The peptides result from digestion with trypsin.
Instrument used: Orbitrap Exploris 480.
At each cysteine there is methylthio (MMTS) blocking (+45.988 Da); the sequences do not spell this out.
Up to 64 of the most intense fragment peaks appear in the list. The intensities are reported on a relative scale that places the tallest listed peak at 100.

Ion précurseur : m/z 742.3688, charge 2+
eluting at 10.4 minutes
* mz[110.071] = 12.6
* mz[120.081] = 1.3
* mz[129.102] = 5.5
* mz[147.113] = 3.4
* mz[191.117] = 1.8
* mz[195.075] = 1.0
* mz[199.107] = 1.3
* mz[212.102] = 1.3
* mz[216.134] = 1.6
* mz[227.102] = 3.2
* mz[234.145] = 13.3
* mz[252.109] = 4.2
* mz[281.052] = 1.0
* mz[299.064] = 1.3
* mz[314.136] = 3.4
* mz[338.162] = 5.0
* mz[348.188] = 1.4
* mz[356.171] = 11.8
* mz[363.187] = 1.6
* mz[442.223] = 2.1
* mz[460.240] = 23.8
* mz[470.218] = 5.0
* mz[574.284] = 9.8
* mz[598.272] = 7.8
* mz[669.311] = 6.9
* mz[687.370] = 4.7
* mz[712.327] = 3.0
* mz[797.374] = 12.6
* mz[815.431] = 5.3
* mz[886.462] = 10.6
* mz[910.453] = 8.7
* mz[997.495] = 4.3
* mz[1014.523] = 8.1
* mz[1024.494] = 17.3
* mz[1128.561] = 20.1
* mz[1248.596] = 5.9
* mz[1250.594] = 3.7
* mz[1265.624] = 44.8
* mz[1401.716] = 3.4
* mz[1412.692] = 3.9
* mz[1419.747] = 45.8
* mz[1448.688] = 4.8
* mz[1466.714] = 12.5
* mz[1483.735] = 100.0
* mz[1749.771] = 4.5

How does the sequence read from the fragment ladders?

The precursor appears at m/z 742.3688 with charge 2+; its neutral mass is 1482.723 Da.

Stepping through the y ions from the C-terminus, beginning from water plus a proton (19.018):
y1 147.113: +128.095 = K
y2 234.145: +87.032 = S
y3 363.187: +129.042 = E
y4 460.240: +97.053 = P
y5 574.284: +114.044 = N
y6 687.370: +113.086 = L/I
y7 815.431: +128.061 = Q
y8 886.462: +71.031 = A
y9 1014.523: +128.061 = Q
y10 1128.561: +114.038 = N
y11 1265.624: +137.063 = H
y12 1412.692: +147.068 = F
From the last y ion to the whole peptide (MH+): 71.04 = A

b fragments, read from the N-terminus, starting with one proton (1.007):
b? 356.171: +355.164 = a gap, left open
b? 470.218: +114.047 = N
b? 598.272: +128.054 = Q
b? 669.311: +71.039 = A
b? 797.374: +128.063 = Q
b? 910.453: +113.079 = L/I
b? 1024.494: +114.041 = N
b? 1250.594: +226.100 = a gap that could be E + P
From the last b ion to the whole peptide (MH+ - H2O): 215.13 = a gap that could be K + S

The matched sequence, AFHNQAQINPESK, has a theoretical mass of 1482.722 Da. Note that the steps do not separate L from I.

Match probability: 99%
Interpreted peaks: H immonium at 110.071 | F immonium at 120.081 | y1-H2O at 129.102 | y1 at 147.113 | a2 at 191.117 | int PE-CO at 199.107 | int NP at 212.102 | y2-H2O at 216.134 | int PE at 227.102 | y2 at 234.145 | int HN at 252.109 | int PES at 314.136 | b3-H2O at 338.162 | b3 at 356.171 | y3 at 363.187 | a4 at 442.223 | y4 at 460.240 | b4 at 470.218 | y5 at 574.284 | b5 at 598.272 | b6 at 669.311 | y6 at 687.370 | b7 at 797.374 | y7 at 815.431 | y8 at 886.462 | b8 at 910.453 | y9-NH3 at 997.495 | y9 at 1014.523 | b9 at 1024.494 | y10 at 1128.561 | y11-NH3 at 1248.596 | b11 at 1250.594 | y11 at 1265.624 | y12 at 1412.692 | precursor at 1483.735